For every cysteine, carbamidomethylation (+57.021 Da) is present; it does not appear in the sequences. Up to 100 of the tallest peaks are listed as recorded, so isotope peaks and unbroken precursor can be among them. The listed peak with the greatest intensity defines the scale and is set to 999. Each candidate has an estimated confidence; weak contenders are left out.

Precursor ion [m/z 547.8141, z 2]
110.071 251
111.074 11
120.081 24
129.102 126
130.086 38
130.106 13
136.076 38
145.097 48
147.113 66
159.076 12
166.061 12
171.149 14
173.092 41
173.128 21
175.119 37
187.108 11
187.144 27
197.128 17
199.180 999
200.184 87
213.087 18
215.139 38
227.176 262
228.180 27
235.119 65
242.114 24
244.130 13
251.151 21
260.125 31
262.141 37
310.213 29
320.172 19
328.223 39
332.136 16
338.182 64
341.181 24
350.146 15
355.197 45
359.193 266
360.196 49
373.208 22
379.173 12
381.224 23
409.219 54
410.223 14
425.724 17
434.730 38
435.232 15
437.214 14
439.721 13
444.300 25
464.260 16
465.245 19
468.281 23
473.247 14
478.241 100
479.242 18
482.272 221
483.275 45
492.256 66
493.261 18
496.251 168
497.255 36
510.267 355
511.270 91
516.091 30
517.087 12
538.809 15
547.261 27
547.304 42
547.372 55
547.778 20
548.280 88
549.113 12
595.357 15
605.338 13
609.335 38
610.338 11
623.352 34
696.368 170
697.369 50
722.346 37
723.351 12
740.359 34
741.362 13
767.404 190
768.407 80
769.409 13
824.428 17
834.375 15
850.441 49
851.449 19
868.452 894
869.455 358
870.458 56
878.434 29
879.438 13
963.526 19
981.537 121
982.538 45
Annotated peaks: 147.11: y_1, 262.14: y_2, 359.19: y_3, 496.25: y_4, 609.34: y_5, 696.37: y_6, 767.40: y_7, 868.45: y_8, 434.73: y_8 2+, 981.54: y_9, 227.18: b_2, 328.22: b_3, 129.10: y_1-H2O, 130.09: y_1-NH3, 244.13: y_2-H2O, 341.18: y_3-H2O, 478.24: y_4-H2O, 850.44: y_8-H2O, 425.72: y_8-H2O 2+, 963.53: y_9-H2O, 482.27: y_9-H2O 2+, 310.21: b_3-H2O, 468.28: b_5-H2O, 199.18: a_2, 538.81: precursor-H2O 2+, 145.10: internal-TA-CO, 159.08: internal-AS, 173.09: internal-TA, 187.14: internal-IT-CO, 197.13: internal-IT-H2O, 213.09: internal-PD, 215.14: internal-IT, 235.12: internal-HP, 242.11: internal-TAS-H2O, 251.15: internal-IH, 260.13: internal-TAS, 320.17: internal-SIH-H2O, 338.18: internal-SIH, 350.15: internal-HPD, 373.21: internal-ITAS, 409.22: internal-ASIH, 435.23: internal-SIHP, 110.07: immonium H, 111.07: immonium H isotope, 130.11: y_1-H2O isotope, 200.18: a_2 isotope, 228.18: b_2 isotope, 360.20: y_3 isotope, 410.22: internal-ASIH isotope, 479.24: y_4-H2O isotope, 497.26: y_4 isotope, 610.34: y_5 isotope, 697.37: y_6 isotope, 768.41: y_7 isotope, 769.41: y_7 2nd isotope, 851.45: y_8-H2O isotope, 869.46: y_8 isotope, 870.46: y_8 2nd isotope, 982.54: y_9 isotope
Candidate: IITASIHPDK
How sure: 99%
Modified residues: none; Formula: C49H83N13O15; Monoisotopic mass: 1093.6132 Da; Error: +0.4 ppm; Intensity explained: 80%; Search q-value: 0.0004; Measured neutral mass: 1093.614 Da; Residues whose order the peaks leave open: none

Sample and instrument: Enzymatic digestion was performed using trypsin. Measured on Orbitrap Exploris 480 (HCD).